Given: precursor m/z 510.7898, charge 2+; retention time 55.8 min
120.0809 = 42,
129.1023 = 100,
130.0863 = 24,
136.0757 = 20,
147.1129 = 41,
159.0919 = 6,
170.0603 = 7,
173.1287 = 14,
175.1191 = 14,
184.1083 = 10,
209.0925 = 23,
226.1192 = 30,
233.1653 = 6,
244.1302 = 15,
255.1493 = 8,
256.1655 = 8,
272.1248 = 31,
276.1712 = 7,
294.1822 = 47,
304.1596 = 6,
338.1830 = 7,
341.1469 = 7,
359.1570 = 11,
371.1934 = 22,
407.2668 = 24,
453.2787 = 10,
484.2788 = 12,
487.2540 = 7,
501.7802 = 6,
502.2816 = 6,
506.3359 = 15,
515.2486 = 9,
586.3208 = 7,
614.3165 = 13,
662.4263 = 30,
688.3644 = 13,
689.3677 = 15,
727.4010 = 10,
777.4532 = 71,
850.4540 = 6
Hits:
* DKDGVVLFK (99%)
Mods: none
Molecular formula: C47H77N11O14
Error: -0.1 ppm
Intensity explained: 77%
Cleavages seen: 7 of 8
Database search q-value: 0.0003
Organism: Mus musculus
Observed mass: 1019.565 Da
Termini: one end was not made by the enzyme
Stretches of unproven order: G4-V5
Matched peaks:
120.0809 = 42 = imm F,
129.1023 = 100 = y1-H2O,
130.0863 = 24 = y1-NH3,
136.0757 = 20 = ?,
147.1129 = 41 = y1,
159.0919 = 6 = ?,
170.0603 = 7 = ?,
173.1287 = 14 = ?,
175.1191 = 14 = ?,
184.1083 = 10 = ?,
209.0925 = 23 = ?,
226.1192 = 30 = b2-H2O,
233.1653 = 6 = ?,
244.1302 = 15 = b2,
255.1493 = 8 = ?,
256.1655 = 8 = internal GVV,
272.1248 = 31 = internal DGV,
276.1712 = 7 = y2-H2O,
294.1822 = 47 = y2,
304.1596 = 6 = ?,
338.1830 = 7 = ?,
341.1469 = 7 = b3-H2O,
359.1570 = 11 = b3,
371.1934 = 22 = internal DGVV,
407.2668 = 24 = y3,
453.2787 = 10 = y8++,
484.2788 = 12 = ?,
487.2540 = 7 = a5,
501.7802 = 6 = ?,
502.2816 = 6 = prec-NH3++,
506.3359 = 15 = y4,
515.2486 = 9 = b5,
586.3208 = 7 = a6,
614.3165 = 13 = b6,
662.4263 = 30 = y6,
688.3644 = 13 = ?,
689.3677 = 15 = ?,
727.4010 = 10 = b7,
777.4532 = 71 = y7,
850.4540 = 6 = ?

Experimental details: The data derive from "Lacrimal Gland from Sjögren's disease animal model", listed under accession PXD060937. In terms of species, the sample is from Mus musculus. The sample: material: lacrimal gland; strain: NOR/LtJ (NOD-derived); health: Sjögren's disease model (dry eye); time: 38 weeks of age; extract: urea lysate, S-Trap tryptic digest. The proteins underwent trypsin digestion. Run on Orbitrap Fusion ETD, fragmented with HCD.